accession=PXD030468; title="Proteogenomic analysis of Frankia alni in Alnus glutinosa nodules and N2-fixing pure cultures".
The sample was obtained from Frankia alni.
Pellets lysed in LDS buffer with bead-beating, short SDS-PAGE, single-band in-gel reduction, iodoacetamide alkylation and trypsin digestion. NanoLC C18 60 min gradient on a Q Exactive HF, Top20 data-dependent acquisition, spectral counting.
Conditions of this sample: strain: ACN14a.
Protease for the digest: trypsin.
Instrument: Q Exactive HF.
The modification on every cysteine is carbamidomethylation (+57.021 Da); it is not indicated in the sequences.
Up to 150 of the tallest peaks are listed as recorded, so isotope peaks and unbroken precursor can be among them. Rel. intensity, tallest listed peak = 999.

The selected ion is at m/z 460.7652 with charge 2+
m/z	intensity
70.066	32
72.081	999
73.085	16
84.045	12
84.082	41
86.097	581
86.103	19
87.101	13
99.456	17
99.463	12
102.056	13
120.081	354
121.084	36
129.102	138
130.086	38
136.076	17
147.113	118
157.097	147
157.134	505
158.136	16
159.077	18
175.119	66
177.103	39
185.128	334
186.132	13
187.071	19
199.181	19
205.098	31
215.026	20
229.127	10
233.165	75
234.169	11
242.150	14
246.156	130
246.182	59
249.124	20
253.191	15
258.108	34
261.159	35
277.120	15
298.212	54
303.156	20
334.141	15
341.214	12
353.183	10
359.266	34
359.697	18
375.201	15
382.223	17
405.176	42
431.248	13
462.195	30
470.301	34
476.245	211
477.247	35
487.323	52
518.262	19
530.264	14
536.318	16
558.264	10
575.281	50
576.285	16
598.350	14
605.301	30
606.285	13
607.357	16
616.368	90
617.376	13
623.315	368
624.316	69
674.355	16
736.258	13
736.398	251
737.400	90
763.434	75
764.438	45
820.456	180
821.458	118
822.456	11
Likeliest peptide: ALLFTEAR (firm, 99%)
Modified residues: none | Molecular formula: C42H69N11O12 | Calculated mass: 919.5127 Da | Precursor mass error: +3.4 ppm | Bond coverage: 6 of 7 | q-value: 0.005 | Protein: NADH dehydrogenase/NAD(P)H nitroreductase (FRAAL5471, Q0REK4) | Location: 22-29 | Measured neutral mass: 919.516 Da | Order not fixed by the main ion series: A1-L2
Ions assigned:
y1: 175.119
y2: 246.156
y3: 375.201
y4: 476.245
y5: 623.315
y6: 736.398
b2: 185.128
b3: 298.212
y2-NH3: 229.127
y5-H2O: 605.301
y5-NH3: 606.285
y5-H2O++: 303.156
y6-H2O++: 359.697
a2: 157.134
LF-CO internal: 233.165
FT internal: 249.124
LF internal: 261.159
E-H2O immonium: 84.045
L/I immonium: 86.097
E immonium: 102.056
F immonium: 120.081
L/I immonium isotope: 87.101
F immonium isotope: 121.084
a2 isotope: 158.136
b2 isotope: 186.132
LF-CO internal isotope: 234.169
y4 isotope: 477.247
y5 isotope: 624.316
y6 isotope: 737.400